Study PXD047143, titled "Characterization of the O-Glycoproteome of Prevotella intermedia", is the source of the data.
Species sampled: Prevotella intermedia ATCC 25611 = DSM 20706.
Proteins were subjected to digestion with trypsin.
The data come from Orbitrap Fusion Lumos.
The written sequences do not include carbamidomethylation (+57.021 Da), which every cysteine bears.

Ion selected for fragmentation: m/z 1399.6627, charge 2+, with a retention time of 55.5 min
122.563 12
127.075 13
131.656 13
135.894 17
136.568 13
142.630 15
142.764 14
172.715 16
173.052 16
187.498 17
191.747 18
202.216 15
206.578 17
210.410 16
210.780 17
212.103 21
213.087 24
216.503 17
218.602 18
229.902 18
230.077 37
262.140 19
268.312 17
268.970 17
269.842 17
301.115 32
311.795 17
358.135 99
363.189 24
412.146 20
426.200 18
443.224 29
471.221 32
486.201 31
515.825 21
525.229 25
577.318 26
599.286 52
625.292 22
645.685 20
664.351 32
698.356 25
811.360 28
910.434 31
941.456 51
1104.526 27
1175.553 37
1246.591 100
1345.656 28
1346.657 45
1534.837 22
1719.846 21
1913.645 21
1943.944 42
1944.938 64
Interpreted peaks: 1246.591 y11 | 358.135 b4 | 1944.938 y18 M+1 | 599.286 int. PGAMEL | 941.456 y8 | 1346.657 y12 M+1 | 1943.944 y18 | 230.077 b2 | 1175.553 y10 | 471.221 b5 | 301.115 b3 | 664.351 y6 | 486.201 int. PGAME | 443.224 a5 | 1345.656 y12 | 1104.526 y9 | 577.318 y5 | 525.229 b6-NH3 | 363.189 y3 | 213.087 int. PD | 625.292 b7-H2O | 262.140 y2
Best match: NDAGIATPDPGAMELVAAYNYSTLTDK
ID confidence: confident
Close rivals: nothing close
Modifications: none; Error: -0.3 ppm; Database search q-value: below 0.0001; Measured neutral mass: 2797.311 Da; Residues whose order the peaks leave open: N1-D2, A6-D9, P10-L15, N20-Y21, T23-L24, D26-K27